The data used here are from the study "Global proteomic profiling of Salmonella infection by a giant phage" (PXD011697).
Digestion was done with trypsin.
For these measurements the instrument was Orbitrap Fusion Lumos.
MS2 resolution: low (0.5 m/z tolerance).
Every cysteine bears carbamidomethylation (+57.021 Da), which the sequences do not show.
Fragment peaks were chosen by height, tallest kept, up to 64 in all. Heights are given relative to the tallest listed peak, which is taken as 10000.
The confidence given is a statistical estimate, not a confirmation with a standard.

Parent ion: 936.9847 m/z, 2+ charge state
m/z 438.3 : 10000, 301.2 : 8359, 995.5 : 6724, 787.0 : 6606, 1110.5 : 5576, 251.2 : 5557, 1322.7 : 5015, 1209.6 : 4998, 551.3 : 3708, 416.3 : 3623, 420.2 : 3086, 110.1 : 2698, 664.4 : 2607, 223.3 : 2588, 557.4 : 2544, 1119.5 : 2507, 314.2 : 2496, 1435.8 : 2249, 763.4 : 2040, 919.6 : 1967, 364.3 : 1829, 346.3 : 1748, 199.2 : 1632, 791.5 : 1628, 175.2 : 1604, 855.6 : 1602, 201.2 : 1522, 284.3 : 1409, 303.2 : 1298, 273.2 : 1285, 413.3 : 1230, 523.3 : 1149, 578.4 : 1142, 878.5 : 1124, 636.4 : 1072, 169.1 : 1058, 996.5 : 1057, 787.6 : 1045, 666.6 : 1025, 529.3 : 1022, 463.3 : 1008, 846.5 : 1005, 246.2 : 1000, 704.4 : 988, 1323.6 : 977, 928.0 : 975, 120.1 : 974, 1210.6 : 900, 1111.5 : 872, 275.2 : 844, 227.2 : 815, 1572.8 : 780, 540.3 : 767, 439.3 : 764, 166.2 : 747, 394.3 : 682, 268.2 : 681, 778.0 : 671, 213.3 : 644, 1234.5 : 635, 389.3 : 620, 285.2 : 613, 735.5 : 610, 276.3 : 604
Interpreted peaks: imm. H 110.1 | imm. F 120.1 | y1 175.2 | a2 273.2 | b2 301.2 | y3 389.3 | b3-H2O 420.2 | b3 438.3 | b3+i 439.3 | a4 523.3 | y5-NH3 540.3 | b4 551.3 | y5 557.4 | a5 636.4 | b5 664.4 | y6 704.4 | a6 735.5 | b6 763.4 | y14-H2O^2 778.0 | y14^2 787.0 | y7 791.5 | y15-H2O^2 846.5 | y15^2 855.6 | b7 878.5 | parent-H2O^2 928.0 | y9 995.5 | y9+i 996.5 | y10 1110.5 | y10+i 1111.5 | y11 1209.6 | y11+i 1210.6 | y12 1322.7 | y12+i 1323.6 | y13 1435.8 | y14 1572.8
Possible peptides:
1. YHHLLVDGFSFPAITR [0.90]
Mods: none
Formula: C89H129N23O22
Bonds covered: 12 of 15
Measured neutral mass: 1871.955 Da
Order taken from the database: G8-F9, P12-A13, I14-T15